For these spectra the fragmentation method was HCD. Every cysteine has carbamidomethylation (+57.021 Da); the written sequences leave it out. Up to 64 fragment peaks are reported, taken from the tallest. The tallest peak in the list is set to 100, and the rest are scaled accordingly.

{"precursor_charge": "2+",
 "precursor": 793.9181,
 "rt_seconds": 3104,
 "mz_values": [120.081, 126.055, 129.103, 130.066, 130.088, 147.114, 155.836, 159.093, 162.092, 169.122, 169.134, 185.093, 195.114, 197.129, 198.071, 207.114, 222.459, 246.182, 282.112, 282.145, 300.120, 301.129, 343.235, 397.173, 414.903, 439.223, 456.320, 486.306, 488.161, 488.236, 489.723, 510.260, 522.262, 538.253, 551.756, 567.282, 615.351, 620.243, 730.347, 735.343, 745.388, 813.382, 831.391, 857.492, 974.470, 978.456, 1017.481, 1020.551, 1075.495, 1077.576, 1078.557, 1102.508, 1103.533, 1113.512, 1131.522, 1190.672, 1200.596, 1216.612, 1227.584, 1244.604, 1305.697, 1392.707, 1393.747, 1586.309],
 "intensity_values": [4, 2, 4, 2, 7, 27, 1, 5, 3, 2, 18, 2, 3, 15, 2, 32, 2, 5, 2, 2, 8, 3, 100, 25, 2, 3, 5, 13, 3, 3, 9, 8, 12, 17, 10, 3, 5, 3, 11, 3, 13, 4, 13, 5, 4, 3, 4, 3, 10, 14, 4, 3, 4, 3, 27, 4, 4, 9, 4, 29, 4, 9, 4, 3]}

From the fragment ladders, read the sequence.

For precursor m/z 793.9181 and charge 2+: neutral mass 1585.822 Da.

y ladder as read from the C-terminus, with water plus a proton (19.018) as the base:
y1 147.114: +128.096 = K
y2 246.182: +99.068 = V
y3 343.235: +97.053 = P
y4 456.320: +113.085 = L/I
y(n) 857.492: +401.172 = a stretch that the mass alone does not identify
y(n) 1020.551: +163.059 = Y
y(n) 1077.576: +57.025 = G
y(n) 1190.672: +113.096 = L/I
y(n) 1305.697: +115.025 = D
End of the y ladder to MH+: 281.13 = a stretch that the mass alone does not identify

b ions in order from the N-terminus, measured from a proton (1.007):
b2 195.114: +194.107 = tentatively P + P
b3 282.145: +87.031 = S
b4 397.173: +115.028 = D
b5 510.260: +113.087 = L/I
b6 567.282: +57.022 = G
b7 730.347: +163.065 = Y
b8 831.391: +101.044 = T
b9 1017.481: +186.090 = W
b10 1131.522: +114.041 = N
b11 1244.604: +113.082 = L/I
Going from the last b ion to the whole peptide (MH+ minus water): 324.21 = a stretch that the mass alone does not identify

Together the steps give [194.107]SDLGYTWNLPVK, with each open stretch written as its mass. Leu and Ile weigh the same, so both are written L.

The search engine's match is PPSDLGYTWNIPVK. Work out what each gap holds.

194.107: PP, 194.106 by calculation
The peptide's calculated mass is 1585.814 Da.

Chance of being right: 0.99
Marked peaks: y1 +K 147.114; y2 +V 246.182; y3 +P 343.235; y4 +I 456.320; y7 +TWN 857.492; y8 +Y 1020.551; y9 +G 1077.576; y10 +L 1190.672; y11 +D 1305.697; y12 +S 1392.707; y13^2 +P 745.388; b2 +PP 195.114; b3 +S 282.145; b4 +D 397.173; b5 +L 510.260; b6 +G 567.282; b7 +Y 730.347; b8 +T 831.391; b9 +W 1017.481; b10 +N 1131.522; b11 +I 1244.604; y1-18 129.103; y1-17 130.088; b8-18 813.382; b10-18 1113.512; b11-17 1227.584; a11 1216.612; internal-PV-28 169.134; internal-PS 185.093; internal-PV 197.129; internal-PSD-18 282.112; internal-PSD 300.120; internal-WN 301.129; immonium W 159.093